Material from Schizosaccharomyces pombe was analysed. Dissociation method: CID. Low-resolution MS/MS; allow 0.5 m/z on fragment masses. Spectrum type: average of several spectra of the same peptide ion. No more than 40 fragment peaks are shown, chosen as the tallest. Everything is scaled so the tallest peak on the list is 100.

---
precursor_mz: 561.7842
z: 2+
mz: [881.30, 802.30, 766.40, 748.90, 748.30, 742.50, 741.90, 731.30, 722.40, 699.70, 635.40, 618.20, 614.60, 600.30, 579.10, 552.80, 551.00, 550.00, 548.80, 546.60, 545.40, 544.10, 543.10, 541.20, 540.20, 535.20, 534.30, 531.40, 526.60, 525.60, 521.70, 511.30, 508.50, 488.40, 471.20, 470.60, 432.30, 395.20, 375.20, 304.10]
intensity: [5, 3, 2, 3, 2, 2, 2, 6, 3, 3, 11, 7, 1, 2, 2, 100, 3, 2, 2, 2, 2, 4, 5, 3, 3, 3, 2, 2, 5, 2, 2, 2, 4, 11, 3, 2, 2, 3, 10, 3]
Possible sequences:
  QLDMFLAER, firm
Elemental formula: C49H79N13O15S
Intensity explained: 61%
Bond coverage: 2 of 8
Protein match: Dolichyl-diphosphooligosaccharide--protein glycosyltransferase subunit wbp1 (wbp1, O59866)
Interpreted peaks:
304.10 y2
375.20 y3
488.40 y4 or b4
552.80 prec-H2O^2
635.40 y5 or b5
731.30 b6-NH3
802.30 b7-NH3